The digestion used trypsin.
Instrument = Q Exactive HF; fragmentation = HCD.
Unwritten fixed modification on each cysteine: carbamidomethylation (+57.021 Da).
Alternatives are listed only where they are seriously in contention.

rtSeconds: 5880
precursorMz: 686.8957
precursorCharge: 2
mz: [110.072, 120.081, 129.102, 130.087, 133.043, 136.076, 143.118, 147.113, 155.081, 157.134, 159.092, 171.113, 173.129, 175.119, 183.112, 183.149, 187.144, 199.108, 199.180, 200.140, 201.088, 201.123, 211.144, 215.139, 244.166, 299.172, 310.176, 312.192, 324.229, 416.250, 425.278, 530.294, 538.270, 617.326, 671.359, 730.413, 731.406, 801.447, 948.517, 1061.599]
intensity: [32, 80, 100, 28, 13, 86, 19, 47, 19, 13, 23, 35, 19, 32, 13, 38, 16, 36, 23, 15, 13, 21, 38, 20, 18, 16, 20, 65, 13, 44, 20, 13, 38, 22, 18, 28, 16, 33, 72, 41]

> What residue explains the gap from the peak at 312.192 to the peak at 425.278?
gap=113.086; residue=leucine or isoleucine (L/I); residue mass=113.084

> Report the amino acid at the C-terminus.
The residue is lysine (K).

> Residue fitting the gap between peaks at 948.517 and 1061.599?
gap=113.082; residue=leucine or isoleucine (L/I); residue mass=113.084

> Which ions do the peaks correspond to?
147.113 y1, 416.250 y4, 530.294 y5, 617.326 y6, 730.413 y7, 801.447 y8, 948.517 y9, 1061.599 y10, 199.108 b2, 312.192 b3, 425.278 b4, 129.102 y1-H2O, 130.087 y1-NH3, 200.140 y2-H2O, 201.123 y2-NH3, 171.113 a2, 183.149 PI-CO internal, 211.144 PI internal, 324.229 PII internal, 120.081 F immonium

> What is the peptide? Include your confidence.
TPIIFALSNPTAK
Match confidence: 0.99

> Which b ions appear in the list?
b2, b3 and b4.

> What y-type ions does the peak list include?
y1, y4, y5, y6, y7, y8, y9 and y10.